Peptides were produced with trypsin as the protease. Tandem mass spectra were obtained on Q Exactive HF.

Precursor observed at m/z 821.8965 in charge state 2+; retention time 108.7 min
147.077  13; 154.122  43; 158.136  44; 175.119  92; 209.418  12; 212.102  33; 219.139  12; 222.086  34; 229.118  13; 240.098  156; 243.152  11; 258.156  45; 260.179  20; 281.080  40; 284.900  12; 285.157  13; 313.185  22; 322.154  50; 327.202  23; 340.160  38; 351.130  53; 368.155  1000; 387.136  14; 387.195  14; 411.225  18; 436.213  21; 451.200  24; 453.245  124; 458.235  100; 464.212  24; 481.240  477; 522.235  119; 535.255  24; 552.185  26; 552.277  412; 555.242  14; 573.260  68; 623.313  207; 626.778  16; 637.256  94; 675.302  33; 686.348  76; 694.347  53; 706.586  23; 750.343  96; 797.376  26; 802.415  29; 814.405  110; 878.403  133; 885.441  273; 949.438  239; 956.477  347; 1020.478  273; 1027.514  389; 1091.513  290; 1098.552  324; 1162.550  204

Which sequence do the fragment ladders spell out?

With a charge of 2+, the precursor at m/z 821.8965 amounts to 1641.778 Da as a neutral molecule.

y series from the C-terminal end, starting value H2O + H+ (19.018):
y1 175.119: +156.101 = R
y2 322.154: +147.035 = M(+15.99)
y3 451.200: +129.046 = E
y4 522.235: +71.035 = A
y5 637.256: +115.021 = D
y6 750.343: +113.087 = L/I
y7 878.403: +128.060 = Q
y8 949.438: +71.035 = A
y9 1020.478: +71.040 = A
y10 1091.513: +71.035 = A
y11 1162.550: +71.037 = A
From the last y ion up to MH+: 480.24 = unidentified residues

The b ions, taken from the N-terminus, build up from a proton (1.007):
b(n) 240.098: +239.091 = unidentified residues
b(n) 368.155: +128.057 = Q
b(n) 481.240: +113.085 = L/I
b(n) 552.277: +71.037 = A
b(n) 623.313: +71.036 = A
b(n) 694.347: +71.034 = A

These singly charged ions give only part of the sequence: <239.091>QLAAAAQLDAEM(+15.99)R. Mass does not tell L from I, so L stands for either.

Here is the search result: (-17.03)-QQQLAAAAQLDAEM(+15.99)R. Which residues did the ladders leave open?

(-17.03)-QQ weighs 239.091, for the gap of 239.091.
The peptide's calculated mass is 1641.778 Da.

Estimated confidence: firm, 99%
Fragment annotation:
y_1: 175.119
y_2: 322.154
y_3: 451.200
y_4: 522.235
y_5: 637.256
y_6: 750.343
y_7: 878.403
y_8: 949.438
y_9: 1020.478
y_10: 1091.513
y_11: 1162.550
b_2: 240.098
b_3: 368.155
b_4: 481.240
b_5: 552.277
b_6: 623.313
b_7: 694.347
y_2-CH4SO: 258.156
y_3-CH4SO: 387.195
y_4-CH4SO: 458.235
y_6-CH4SO: 686.348
y_7-CH4SO: 814.405
y_8-CH4SO: 885.441
y_9-CH4SO: 956.477
y_10-CH4SO: 1027.514
y_11-CH4SO: 1098.552
y_11-NH3++: 573.260
b_2-H2O: 222.086
b_3-NH3: 351.130
b_4-NH3: 464.212
b_5-NH3: 535.255
a_2: 212.102
a_3: 340.160
a_4: 453.245
internal-LD: 229.118
internal-AAAA: 285.157
internal-QLA: 313.185
internal-LAAA: 327.202